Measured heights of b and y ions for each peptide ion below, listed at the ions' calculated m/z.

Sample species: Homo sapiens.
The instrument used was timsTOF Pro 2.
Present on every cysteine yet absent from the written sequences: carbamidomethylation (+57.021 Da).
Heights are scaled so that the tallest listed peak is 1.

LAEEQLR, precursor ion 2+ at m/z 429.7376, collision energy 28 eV
745.384 1.00 <y(6)>
545.304 0.77 <y(4)>
674.347 0.57 <y(5)>
416.262 0.31 <y(3)>
288.203 0.15 <y(2)>
314.171 0.07 <b(3)>
571.272 0.07 <b(5)>

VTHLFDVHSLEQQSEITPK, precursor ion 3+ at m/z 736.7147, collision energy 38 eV
713.362 1.00 <b(6)>
703.857 0.92 <b(12)²⁺>
935.981 0.84 <y(16)²⁺>
639.828 0.83 <b(11)²⁺>
748.391 0.80 <y(13)²⁺>
805.905 0.69 <y(14)²⁺>
875.923 0.64 <b(15)²⁺>
982.989 0.63 <b(17)²⁺>
932.465 0.62 <b(16)²⁺>
767.886 0.60 <b(13)²⁺>
949.489 0.60 <b(8)>
475.248 0.58 <b(8)²⁺>
930.489 0.54 <y(8)>
802.430 0.53 <y(7)>
451.266 0.52 <b(4)>
1004.510 0.52 <y(17)²⁺>
587.340 0.49 <y(5)>
1172.616 0.49 <y(10)>
812.430 0.42 <b(7)>
345.213 0.42 <y(3)>
879.439 0.40 <y(15)²⁺>
1059.532 0.40 <y(9)>
458.297 0.38 <y(4)>
338.182 0.35 <b(3)>
598.335 0.32 <b(5)>
674.372 0.30 <y(6)>
1259.648 0.24 <y(11)>
244.166 0.08 <y(2)>

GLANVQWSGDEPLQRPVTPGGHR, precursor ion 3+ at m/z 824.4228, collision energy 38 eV
851.935 1.00 <y(16)²⁺>
722.394 0.54 <y(13)²⁺>
455.261 0.54 <b(5)>
1151.078 0.51 <y(21)²⁺>
657.873 0.50 <y(12)²⁺>
826.413 0.48 <b(15)²⁺>
488.775 0.47 <y(9)²⁺>
1009.004 0.46 <y(18)²⁺>
779.908 0.44 <y(14)²⁺>
944.974 0.42 <y(17)²⁺>
808.419 0.38 <y(15)²⁺>
1058.538 0.36 <y(19)²⁺>
356.193 0.35 <b(4)>
583.320 0.33 <b(6)>
624.321 0.30 <y(6)>
820.442 0.28 <y(8)>
856.431 0.28 <b(8)>
769.399 0.26 <b(7)>
1115.559 0.25 <y(20)²⁺>
1028.480 0.24 <b(10)>
523.274 0.22 <y(5)>

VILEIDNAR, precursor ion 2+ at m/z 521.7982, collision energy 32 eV
830.437 1.00 <y(7)>
717.353 0.96 <y(6)>
475.226 0.69 <y(4)>
943.521 0.62 <y(8)>
588.310 0.54 <y(5)>
360.199 0.49 <y(3)>
455.286 0.38 <b(4)>
326.244 0.32 <b(3)>

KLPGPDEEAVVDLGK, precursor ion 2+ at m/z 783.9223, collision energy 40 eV
1420.732 1.00 <b(14)>
701.419 0.98 <y(7)>
1363.710 0.91 <b(13)>
531.314 0.87 <y(5)>
1074.531 0.84 <y(10)>
317.218 0.76 <y(3)>
1228.606 0.75 <y(12)>
1171.584 0.73 <y(11)>
959.504 0.67 <y(9)>
830.462 0.65 <y(8)>
737.383 0.48 <b(7)>
1135.599 0.47 <b(11)>
866.425 0.44 <b(8)>
1250.626 0.39 <b(12)>
630.382 0.34 <y(6)>
1325.658 0.26 <y(13)>
1036.531 0.15 <b(10)>

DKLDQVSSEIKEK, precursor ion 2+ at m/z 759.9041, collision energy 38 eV
873.431 1.00 <b(8)>
357.213 0.92 <b(3)>
820.441 0.80 <y(7)>
600.299 0.73 <b(5)>
1162.595 0.64 <y(10)>
517.334 0.57 <y(4)>
699.367 0.57 <b(6)>
404.250 0.56 <y(3)>
472.240 0.56 <b(4)>
919.509 0.51 <y(8)>
646.377 0.46 <y(5)>
1275.679 0.43 <y(11)>
1002.474 0.35 <b(9)>
1115.558 0.33 <b(10)>
1243.653 0.17 <b(11)>
1047.568 0.08 <y(9)>

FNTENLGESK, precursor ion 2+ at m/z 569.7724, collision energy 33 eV
877.426 1.00 <y(8)>
776.378 0.97 <y(7)>
647.336 0.95 <y(6)>
533.293 0.69 <y(5)>
991.469 0.60 <y(9)>

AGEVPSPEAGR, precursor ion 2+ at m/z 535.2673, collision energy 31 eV
713.358 1.00 <y(7)>
357.177 0.32 <b(4)>
258.108 0.30 <b(3)>
812.426 0.26 <y(8)>
616.305 0.20 <y(6)>
529.273 0.17 <y(5)>
998.490 0.07 <y(10)>

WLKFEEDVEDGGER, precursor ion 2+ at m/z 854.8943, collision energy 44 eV
428.266 1.00 <b(3)>
575.334 0.70 <b(4)>
300.171 0.68 <b(2)>
662.274 0.62 <y(6)>
704.377 0.62 <b(5)>
304.162 0.60 <y(2)>
418.204 0.50 <y(4)>
1134.455 0.49 <y(10)>
948.446 0.48 <b(7)>
833.419 0.43 <b(6)>
1281.523 0.43 <y(11)>
1005.412 0.42 <y(9)>
533.231 0.41 <y(5)>
1291.584 0.41 <b(10)>
876.369 0.33 <y(8)>
1409.618 0.33 <y(12)>
761.342 0.18 <y(7)>
1047.515 0.15 <b(8)>
1176.557 0.07 <b(9)>